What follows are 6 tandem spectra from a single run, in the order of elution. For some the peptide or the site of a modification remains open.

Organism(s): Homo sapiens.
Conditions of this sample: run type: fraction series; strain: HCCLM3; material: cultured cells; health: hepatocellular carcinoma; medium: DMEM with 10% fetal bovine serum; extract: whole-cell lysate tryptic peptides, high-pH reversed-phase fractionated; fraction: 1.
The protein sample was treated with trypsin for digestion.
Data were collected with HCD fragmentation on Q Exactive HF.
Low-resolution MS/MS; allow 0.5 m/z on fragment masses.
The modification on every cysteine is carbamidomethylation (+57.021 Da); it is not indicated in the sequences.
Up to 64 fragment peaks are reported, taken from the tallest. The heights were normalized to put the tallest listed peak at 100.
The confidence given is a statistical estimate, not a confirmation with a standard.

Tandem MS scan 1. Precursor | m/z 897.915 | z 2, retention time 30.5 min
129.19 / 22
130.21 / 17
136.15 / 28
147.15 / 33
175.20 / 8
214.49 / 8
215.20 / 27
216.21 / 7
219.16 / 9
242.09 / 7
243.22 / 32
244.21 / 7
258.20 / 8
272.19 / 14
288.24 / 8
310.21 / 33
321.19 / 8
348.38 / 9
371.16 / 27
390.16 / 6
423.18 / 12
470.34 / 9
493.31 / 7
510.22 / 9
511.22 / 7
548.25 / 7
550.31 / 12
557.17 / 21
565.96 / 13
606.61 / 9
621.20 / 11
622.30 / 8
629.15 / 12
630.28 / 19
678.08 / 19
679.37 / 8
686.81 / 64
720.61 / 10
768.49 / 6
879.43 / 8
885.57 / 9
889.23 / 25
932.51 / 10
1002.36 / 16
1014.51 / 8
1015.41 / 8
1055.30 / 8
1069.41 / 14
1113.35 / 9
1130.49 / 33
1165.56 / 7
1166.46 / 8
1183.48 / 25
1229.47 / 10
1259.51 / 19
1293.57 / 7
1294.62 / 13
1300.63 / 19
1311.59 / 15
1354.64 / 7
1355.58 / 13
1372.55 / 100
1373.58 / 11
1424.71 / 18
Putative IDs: no reliable match
Neutral mass: 1793.815 Da

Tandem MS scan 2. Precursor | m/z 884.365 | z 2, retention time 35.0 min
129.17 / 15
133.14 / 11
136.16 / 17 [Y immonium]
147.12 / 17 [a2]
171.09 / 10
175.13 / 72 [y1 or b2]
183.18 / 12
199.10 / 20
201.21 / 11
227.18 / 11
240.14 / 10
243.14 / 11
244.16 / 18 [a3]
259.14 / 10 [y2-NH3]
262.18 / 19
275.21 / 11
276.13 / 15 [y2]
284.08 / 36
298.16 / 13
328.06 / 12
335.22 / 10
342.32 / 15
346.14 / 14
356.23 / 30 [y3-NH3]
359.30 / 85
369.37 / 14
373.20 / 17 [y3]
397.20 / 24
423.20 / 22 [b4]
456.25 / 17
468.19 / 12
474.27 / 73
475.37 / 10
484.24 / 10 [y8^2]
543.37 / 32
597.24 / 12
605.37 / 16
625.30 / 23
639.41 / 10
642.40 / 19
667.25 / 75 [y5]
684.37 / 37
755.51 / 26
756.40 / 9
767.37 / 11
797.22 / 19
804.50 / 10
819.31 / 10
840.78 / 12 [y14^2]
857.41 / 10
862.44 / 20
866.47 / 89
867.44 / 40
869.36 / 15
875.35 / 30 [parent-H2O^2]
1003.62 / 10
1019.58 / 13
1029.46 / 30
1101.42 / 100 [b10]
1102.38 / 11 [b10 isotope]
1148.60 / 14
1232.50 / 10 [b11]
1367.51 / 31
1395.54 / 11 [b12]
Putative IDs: {"SSPEQSYQGDMYPTR with a sodium ion in place of a proton (+21.982 Da) (unlocalised)": 0.90}
Neutral mass: 1766.715 Da

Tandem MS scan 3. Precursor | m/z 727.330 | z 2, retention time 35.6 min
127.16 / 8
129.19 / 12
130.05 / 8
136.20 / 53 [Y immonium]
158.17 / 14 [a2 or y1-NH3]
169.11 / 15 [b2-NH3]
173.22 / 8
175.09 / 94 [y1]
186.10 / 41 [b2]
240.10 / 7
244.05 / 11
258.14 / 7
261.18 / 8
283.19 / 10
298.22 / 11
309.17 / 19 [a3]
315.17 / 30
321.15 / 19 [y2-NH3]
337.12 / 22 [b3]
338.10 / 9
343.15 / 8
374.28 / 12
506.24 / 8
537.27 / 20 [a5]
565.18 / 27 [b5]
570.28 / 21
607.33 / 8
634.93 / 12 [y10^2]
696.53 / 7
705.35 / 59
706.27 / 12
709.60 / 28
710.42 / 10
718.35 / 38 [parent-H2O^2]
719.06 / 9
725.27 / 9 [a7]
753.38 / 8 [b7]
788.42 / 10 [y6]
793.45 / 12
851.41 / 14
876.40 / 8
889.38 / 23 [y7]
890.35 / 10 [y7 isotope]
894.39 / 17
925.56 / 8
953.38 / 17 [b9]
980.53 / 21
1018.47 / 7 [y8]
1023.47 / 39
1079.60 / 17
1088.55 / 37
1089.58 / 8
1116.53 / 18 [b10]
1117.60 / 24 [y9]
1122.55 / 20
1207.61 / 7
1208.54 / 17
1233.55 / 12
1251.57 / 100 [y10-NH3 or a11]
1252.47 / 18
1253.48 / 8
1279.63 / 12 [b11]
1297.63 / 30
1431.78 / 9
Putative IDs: {"GQEVETSVTYYR, carrying a sodium ion in place of a proton (+21.982 Da) at an undetermined site": 0.90}
Neutral mass: 1452.645 Da

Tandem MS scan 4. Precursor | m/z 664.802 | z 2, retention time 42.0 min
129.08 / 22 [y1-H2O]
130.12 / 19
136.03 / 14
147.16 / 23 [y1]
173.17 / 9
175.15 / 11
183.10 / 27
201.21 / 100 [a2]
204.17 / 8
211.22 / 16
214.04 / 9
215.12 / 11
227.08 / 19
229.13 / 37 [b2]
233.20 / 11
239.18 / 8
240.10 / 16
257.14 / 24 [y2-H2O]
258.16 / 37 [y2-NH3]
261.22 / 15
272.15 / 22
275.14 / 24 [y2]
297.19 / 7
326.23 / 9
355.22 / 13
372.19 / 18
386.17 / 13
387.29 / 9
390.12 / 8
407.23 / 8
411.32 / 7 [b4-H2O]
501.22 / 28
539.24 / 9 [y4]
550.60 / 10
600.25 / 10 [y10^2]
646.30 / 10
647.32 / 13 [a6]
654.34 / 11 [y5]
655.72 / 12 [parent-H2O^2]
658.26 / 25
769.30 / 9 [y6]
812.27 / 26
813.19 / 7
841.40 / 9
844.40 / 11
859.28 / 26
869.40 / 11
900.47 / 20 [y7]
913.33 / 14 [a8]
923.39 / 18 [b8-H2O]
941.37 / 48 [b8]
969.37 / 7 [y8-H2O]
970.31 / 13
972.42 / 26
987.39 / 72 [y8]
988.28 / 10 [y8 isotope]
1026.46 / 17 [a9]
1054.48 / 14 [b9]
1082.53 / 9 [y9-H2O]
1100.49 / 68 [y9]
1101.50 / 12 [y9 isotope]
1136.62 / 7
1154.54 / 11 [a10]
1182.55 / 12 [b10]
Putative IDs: {"EVLSMDDEIQK, carrying a sodium ion in place of a proton (+21.982 Da) at an undetermined site": 0.90}
Neutral mass: 1327.589 Da

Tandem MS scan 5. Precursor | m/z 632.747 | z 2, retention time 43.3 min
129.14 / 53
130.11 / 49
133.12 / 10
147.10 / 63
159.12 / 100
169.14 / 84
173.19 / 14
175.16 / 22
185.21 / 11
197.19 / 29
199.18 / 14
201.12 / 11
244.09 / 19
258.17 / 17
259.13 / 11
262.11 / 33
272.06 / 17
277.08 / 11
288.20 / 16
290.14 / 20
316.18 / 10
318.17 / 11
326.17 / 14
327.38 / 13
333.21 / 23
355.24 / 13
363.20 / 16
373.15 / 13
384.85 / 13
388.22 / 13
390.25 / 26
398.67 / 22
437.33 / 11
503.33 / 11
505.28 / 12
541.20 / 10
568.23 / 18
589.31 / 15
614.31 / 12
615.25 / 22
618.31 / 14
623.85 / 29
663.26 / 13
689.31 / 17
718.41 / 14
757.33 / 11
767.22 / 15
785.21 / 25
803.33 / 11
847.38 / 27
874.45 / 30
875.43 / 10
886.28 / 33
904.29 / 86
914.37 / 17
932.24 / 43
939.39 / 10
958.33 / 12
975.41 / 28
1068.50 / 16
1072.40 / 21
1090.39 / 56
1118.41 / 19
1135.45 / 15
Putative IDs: unidentified
Neutral mass: 1263.479 Da

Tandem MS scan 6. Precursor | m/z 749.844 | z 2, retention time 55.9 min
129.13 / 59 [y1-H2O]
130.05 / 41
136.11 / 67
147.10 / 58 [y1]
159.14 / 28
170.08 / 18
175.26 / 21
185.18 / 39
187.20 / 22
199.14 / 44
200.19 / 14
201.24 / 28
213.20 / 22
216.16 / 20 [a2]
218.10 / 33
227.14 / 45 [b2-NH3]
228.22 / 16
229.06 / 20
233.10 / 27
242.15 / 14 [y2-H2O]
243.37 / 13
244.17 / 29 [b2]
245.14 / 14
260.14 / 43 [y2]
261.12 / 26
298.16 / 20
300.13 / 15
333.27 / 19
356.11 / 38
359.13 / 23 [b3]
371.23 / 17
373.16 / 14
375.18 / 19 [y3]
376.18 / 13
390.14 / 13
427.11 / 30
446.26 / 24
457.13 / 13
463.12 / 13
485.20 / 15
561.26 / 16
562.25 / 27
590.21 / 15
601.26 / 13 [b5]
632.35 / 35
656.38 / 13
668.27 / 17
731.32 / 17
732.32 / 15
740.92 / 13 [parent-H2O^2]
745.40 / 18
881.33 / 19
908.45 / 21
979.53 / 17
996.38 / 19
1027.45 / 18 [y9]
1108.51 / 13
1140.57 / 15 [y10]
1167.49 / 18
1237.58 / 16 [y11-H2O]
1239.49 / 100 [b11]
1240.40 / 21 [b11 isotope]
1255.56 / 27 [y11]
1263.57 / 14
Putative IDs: {"NEDLEEIASTDLK + a sodium ion in place of a proton (+21.982 Da) (site open)": 0.90}
Neutral mass: 1497.673 Da